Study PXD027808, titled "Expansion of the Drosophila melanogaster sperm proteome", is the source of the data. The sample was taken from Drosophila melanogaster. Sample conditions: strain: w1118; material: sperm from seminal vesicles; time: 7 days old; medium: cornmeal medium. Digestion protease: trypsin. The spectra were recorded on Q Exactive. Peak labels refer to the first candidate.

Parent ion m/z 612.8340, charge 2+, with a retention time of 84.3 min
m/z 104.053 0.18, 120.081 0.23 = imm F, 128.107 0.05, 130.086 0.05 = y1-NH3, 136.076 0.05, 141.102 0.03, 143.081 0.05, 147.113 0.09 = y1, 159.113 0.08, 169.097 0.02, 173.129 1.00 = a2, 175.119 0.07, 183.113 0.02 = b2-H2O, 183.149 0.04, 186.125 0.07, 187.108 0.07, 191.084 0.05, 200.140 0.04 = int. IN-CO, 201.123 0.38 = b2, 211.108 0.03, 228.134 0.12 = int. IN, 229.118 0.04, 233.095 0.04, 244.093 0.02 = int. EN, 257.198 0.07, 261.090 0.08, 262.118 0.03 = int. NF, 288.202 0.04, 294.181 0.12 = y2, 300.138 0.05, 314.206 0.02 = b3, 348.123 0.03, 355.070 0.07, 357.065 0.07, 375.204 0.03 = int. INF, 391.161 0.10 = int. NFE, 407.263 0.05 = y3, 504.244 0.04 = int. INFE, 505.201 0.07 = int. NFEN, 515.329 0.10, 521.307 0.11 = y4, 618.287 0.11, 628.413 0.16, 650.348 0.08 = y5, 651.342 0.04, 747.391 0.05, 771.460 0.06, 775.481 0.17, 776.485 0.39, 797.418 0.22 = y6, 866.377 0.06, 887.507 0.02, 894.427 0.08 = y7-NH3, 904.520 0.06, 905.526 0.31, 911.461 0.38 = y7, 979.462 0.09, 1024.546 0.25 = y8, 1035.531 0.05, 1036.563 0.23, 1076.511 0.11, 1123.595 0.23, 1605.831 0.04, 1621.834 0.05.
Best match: SIINFENIFK
Posterior probability: 0.99
Not ruled out: -
Modified residues: none
Molecular formula: C58H89N13O16
Precursor mass error: -1.3 ppm
Matched intensity: 50%
Bonds covered: 8 of 9
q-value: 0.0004